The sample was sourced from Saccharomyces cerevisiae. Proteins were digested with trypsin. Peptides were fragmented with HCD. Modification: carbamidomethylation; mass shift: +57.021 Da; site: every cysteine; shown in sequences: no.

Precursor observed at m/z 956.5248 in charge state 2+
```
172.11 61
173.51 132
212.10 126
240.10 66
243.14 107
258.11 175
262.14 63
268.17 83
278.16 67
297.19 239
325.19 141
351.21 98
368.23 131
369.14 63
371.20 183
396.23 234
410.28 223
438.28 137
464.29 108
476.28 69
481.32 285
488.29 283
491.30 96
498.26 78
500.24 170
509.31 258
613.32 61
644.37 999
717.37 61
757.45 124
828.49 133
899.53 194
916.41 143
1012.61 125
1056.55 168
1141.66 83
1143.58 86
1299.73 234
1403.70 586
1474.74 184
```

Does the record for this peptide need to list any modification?
No, none to report.

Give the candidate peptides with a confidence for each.
IEQELGTEIAAIPATIDK
Est. probability: 99%
Lower-ranked matches: n/a

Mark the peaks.
243.14 = b2 | 262.14 = y2 | 371.20 = b3 | 476.28 = y4 | 498.26 = int PATID | 500.24 = b4 | 613.32 = b5 | 644.37 = y6 | 757.45 = y7 | 828.49 = y8 | 899.53 = y9 | 1012.61 = y10 | 1141.66 = y11 | 1299.73 = y13